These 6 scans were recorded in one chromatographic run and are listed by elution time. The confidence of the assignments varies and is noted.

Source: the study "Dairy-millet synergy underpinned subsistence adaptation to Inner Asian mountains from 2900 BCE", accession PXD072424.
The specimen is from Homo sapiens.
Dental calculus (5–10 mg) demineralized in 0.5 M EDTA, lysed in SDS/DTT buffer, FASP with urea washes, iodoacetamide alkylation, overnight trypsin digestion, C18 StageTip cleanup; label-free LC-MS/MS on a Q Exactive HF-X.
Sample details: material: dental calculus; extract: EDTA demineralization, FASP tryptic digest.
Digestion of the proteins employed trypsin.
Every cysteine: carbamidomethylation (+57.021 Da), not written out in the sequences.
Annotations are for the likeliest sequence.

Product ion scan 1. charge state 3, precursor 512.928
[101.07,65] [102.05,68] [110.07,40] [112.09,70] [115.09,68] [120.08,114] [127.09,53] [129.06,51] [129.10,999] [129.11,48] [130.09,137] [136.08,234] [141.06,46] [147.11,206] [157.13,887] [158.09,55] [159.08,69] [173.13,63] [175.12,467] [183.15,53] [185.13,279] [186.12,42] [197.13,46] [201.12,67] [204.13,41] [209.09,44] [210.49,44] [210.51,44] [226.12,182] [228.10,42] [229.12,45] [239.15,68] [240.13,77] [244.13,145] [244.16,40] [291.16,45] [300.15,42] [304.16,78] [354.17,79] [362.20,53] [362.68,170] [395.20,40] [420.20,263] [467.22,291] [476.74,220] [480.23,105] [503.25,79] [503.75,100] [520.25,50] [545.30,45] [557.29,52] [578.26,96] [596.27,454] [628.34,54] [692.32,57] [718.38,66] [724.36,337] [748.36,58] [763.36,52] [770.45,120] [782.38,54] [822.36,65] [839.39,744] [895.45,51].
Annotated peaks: none made
Top hit: no peptide assigned

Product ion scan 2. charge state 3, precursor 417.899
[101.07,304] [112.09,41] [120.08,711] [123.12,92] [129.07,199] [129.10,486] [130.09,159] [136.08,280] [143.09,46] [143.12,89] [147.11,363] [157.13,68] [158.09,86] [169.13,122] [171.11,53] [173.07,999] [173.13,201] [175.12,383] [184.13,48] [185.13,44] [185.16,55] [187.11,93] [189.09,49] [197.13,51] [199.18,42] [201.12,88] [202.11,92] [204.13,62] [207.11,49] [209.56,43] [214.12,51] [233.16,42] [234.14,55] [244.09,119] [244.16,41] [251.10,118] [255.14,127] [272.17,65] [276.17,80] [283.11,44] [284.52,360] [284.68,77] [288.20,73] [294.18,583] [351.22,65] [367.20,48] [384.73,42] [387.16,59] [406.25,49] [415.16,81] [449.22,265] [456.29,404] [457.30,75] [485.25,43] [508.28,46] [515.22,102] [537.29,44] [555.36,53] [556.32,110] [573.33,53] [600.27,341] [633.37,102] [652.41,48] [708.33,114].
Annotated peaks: {"175.12": "y1 +R", "272.17": "y2 +P", "456.29": "y4 +AL", "555.36": "y5 +V", "652.41": "y6 +P", "485.25": "b4", "600.27": "b5 +N[Deamidated]", "158.09": "y1-NH3", "255.14": "y2-NH3", "112.09": "immonium R-NH3"}
Top hit: N[Deamidated]RNVN[Deamidated]PVALPR (confidence 0.45); N[Deamidated]RN[Deamidated]VNPVALPR (confidence 0.35); NRN[Deamidated]VN[Deamidated]PVALPR (confidence 0.20)
The doubt is over which residue is modified.

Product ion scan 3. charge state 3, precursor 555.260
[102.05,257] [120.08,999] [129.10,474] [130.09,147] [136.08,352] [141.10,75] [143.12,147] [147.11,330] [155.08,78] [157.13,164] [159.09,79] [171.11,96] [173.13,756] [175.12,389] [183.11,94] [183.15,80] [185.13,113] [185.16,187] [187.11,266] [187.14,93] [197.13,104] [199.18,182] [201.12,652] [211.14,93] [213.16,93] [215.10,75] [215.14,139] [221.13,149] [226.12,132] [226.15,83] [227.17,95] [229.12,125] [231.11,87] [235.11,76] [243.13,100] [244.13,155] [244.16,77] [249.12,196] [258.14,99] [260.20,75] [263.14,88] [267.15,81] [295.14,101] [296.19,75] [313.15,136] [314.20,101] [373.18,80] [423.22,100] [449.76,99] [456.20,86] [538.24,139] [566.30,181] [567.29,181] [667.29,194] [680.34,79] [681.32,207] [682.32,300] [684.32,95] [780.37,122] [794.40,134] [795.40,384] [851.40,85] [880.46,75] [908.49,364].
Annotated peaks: {"147.11": "y1 +K", "423.22": "y3 +FE", "538.24": "y4 +D", "667.29": "y5 +E", "780.37": "y6 +L", "851.40": "y7 +A", "456.20": "b4", "684.32": "b6 +N[Deamidated]L", "129.10": "y1-H2O", "130.09": "y1-NH3", "258.14": "y2-H2O", "102.05": "immonium E", "120.08": "immonium F"}
Top hit: DPKN[Deamidated]N[Deamidated]LEALEDFEK (confidence 0.85)
Modifications: deamidation on N4 and deamidation on N5

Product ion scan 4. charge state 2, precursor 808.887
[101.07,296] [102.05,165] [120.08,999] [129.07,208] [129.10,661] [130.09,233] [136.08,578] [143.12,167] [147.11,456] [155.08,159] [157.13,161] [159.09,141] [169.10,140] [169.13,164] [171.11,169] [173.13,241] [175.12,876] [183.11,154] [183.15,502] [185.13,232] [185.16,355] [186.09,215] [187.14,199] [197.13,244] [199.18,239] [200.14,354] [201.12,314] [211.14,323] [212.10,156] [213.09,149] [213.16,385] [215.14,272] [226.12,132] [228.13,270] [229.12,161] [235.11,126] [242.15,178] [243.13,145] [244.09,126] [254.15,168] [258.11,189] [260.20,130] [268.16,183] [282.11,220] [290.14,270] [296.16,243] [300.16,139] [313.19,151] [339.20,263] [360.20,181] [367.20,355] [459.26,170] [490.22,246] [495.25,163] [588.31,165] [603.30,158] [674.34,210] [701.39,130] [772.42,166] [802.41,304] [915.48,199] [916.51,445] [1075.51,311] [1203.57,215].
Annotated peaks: {"175.12": "y1 +R", "290.14": "y2 +N[Deamidated]", "490.22": "y4 +AE", "603.30": "y5 +I", "674.34": "y6 +A", "802.41": "y7 +Q", "915.48": "y8 +I", "1075.51": "y9 +C", "1203.57": "y10 +Q", "282.11": "b3-H2O", "101.07": "immonium Q", "102.05": "immonium E"}
Top hit: DSPIQCIQAIAEN[Deamidated]R with an M+1 precursor (confidence 0.85)
Modifications: deamidation on N13

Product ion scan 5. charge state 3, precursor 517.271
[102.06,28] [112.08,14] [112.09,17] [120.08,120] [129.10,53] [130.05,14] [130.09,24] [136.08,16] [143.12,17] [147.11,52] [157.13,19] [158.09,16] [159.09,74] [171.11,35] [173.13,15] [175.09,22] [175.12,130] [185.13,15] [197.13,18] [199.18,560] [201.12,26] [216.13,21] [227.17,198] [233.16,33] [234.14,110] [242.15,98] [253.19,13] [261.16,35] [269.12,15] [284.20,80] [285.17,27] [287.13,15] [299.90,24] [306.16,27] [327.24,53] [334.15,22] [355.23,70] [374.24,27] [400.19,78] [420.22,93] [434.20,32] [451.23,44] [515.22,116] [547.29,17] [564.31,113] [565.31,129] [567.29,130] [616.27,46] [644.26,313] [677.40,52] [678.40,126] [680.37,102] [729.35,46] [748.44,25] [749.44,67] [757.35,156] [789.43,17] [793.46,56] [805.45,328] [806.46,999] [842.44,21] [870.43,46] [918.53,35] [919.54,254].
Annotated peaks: {"147.11": "y1 +K", "234.14": "y2 +S", "420.22": "y3 +W", "567.29": "y4 +F", "680.37": "y5 +I", "793.46": "y6 +L", "285.17": "b2 +RQ", "400.19": "b3 +D", "515.22": "b4 +N[Deamidated]", "644.26": "b5 +E", "757.35": "b6 +I", "870.43": "b7 +L", "129.10": "y1-H2O", "130.09": "y1-NH3", "216.13": "y2-H2O", "616.27": "a5", "729.35": "a6", "842.44": "a7", "374.24": "internal LIF", "102.06": "immonium E", "112.09": "immonium R-NH3", "120.08": "immonium F", "159.09": "immonium W"}
Top hit: RQDN[Deamidated]EILIFWSK (confidence 0.98)
Modifications: deamidation on N4

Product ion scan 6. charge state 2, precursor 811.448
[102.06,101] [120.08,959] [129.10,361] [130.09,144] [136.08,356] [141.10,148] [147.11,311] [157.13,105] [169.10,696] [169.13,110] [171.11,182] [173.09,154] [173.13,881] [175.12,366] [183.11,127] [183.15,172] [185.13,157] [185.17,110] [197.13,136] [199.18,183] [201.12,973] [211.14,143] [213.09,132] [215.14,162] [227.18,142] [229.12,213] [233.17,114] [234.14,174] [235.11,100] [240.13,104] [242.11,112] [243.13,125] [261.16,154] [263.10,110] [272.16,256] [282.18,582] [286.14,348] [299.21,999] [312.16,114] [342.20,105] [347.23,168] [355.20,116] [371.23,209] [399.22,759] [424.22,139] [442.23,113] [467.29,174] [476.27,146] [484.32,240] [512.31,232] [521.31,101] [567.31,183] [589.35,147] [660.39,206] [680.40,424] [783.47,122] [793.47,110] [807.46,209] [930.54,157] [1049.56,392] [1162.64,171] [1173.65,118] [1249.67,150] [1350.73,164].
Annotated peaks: {"147.11": "y1 +K", "234.14": "y2 +S", "347.23": "y3 +L", "476.27": "y4 +E", "589.35": "y5 +L", "660.39": "y6 +A", "807.46": "y7 +F", "1049.56": "y9 +NQ", "1162.64": "y10 +I", "1249.67": "y11 +S", "1350.73": "y12 +T", "201.12": "b2 +SL", "272.16": "b3 +A", "129.10": "y1-H2O", "130.09": "y1-NH3", "183.11": "b2-H2O", "355.20": "b4-H2O", "442.23": "b5-H2O", "173.13": "a2", "102.06": "immonium E", "120.08": "immonium F"}
Top hit: SLATSINQFALELSK (confidence 0.99)
Modifications: none